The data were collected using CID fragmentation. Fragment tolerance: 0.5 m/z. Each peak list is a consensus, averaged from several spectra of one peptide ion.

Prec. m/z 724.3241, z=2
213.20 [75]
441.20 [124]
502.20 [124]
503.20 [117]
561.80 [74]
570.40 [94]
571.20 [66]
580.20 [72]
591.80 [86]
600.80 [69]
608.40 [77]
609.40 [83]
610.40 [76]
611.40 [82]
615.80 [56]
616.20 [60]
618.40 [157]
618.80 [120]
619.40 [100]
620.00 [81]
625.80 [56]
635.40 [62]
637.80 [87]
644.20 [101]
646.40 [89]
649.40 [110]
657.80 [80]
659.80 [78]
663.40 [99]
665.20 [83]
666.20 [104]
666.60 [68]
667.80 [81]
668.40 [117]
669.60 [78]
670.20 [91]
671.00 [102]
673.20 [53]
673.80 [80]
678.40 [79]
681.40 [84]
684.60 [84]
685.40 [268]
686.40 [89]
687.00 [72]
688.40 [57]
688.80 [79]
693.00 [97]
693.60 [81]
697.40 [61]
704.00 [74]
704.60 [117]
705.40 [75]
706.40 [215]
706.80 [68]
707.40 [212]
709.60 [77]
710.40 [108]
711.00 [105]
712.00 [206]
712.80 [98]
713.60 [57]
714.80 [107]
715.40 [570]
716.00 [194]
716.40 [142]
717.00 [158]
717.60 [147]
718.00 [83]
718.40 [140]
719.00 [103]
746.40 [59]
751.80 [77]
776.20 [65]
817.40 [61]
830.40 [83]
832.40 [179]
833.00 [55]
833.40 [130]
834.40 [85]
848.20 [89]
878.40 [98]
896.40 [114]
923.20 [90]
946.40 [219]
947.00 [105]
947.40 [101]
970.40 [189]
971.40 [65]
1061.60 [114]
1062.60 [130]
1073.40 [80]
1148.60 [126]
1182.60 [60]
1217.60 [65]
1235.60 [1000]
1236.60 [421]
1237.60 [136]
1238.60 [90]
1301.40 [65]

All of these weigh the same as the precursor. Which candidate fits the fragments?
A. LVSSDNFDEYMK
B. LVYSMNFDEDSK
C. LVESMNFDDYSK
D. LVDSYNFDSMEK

A, peptide LVSSDNFDEYMK.

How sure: 99%
What each peak is: y3 = 441.20 | y4 = 570.40 | y5 = 685.40 | y6 = 832.40 | y7 = 946.40 | y8 = 1061.60 | y9 = 1148.60 | y10 = 1235.60 | y10^2 = 618.40 | y11^2 = 667.80 | b2 = 213.20 | b5 = 502.20 | b6 = 616.20 | b8 = 878.40 | b11 = 1301.40 | y10-18 = 1217.60 | b7-17 = 746.40 | precursor-18^2 = 715.40 | y5 isotope = 686.40 | y10 isotope = 1236.60